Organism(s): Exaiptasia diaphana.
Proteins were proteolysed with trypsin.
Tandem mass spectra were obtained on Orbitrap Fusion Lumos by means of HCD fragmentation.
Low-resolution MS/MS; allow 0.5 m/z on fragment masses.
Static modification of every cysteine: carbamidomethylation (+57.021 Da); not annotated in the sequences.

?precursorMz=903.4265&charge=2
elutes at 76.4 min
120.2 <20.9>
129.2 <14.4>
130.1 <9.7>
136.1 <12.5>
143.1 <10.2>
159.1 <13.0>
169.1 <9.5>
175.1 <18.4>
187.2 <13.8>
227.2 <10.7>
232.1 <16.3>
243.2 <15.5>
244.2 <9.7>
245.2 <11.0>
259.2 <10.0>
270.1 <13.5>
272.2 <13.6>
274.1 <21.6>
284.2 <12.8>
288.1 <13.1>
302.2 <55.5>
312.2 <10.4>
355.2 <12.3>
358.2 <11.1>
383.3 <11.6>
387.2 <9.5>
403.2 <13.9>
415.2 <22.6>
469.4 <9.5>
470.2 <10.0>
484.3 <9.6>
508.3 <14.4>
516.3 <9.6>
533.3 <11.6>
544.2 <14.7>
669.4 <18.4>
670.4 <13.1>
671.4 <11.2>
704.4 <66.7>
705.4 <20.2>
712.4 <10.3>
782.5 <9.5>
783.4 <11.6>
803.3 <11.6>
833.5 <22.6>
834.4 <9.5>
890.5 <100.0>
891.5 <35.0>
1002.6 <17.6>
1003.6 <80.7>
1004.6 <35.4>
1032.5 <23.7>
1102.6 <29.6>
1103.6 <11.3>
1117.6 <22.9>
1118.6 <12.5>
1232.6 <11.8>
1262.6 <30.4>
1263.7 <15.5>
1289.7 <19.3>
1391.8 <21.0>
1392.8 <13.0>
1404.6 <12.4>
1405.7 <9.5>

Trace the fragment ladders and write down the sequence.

At charge 2+, a precursor m/z of 903.4265 gives a neutral mass of 1804.838 Da.

The y-ion series, read from the C-terminus, with a start of 19.018 (water plus a proton):
y1 175.1: +156.1 = R
y2 232.1: +57.0 = G
y4 508.3: +276.2 = perhaps E + F, or E + M(+15.99), or L/I + Y (order unknown)
y6 704.4: +196.1 = perhaps P + V (order unknown)
y7 833.5: +129.1 = E
y8 890.5: +57.0 = G
y9 1003.6: +113.1 = L/I
y10 1102.6: +99.0 = V
y11 1262.6: +160.0 = C(+57.02)
y12 1391.8: +129.2 = E
The gap from the last y ion to the whole peptide (MH+) is 414.0, which corresponds to a gap of unknown composition

Series: b; read from: N-terminus; start: a proton (1.007):
b2 302.2: +301.2 = perhaps D + W (order unknown)
b3 415.2: +113.0 = L/I
b4 544.2: +129.0 = E
b6 803.3: +259.1 = perhaps C(+57.02) + V, or K/Q + M (order unknown)

So far the sequence reads {301.2}LECVLGE{196.1}{276.2}GR, with masses in place of the unread parts. Each L may be isoleucine.

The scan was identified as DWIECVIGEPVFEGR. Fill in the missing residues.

Gap 301.2 -> DW (301.106)
Gap 196.1 -> PV (196.121)
Gap 276.2 -> FE (276.111)
The whole peptide comes to 1804.845 Da, against 1804.838 measured.

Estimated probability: 0.99
Fragment matches: 890.5 y8; 1003.6 y9; 704.4 y6; 302.2 b2; 1004.6 y9 M+1; 891.5 y8 M+1; 1262.6 y11; 1102.6 y10; 833.5 y7; 415.2 b3; 274.1 a2; 1391.8 y12; 120.2 immonium F; 705.4 y6 M+1; 175.1 y1; 232.1 y2; 1263.7 y11 M+1; 544.2 b4; 508.3 y4; 159.1 immonium W; 1392.8 y12 M+1; 284.2 b2-H2O; 803.3 b6; 1103.6 y10 M+1; 516.3 a4; 387.2 a3; 834.4 y7 M+1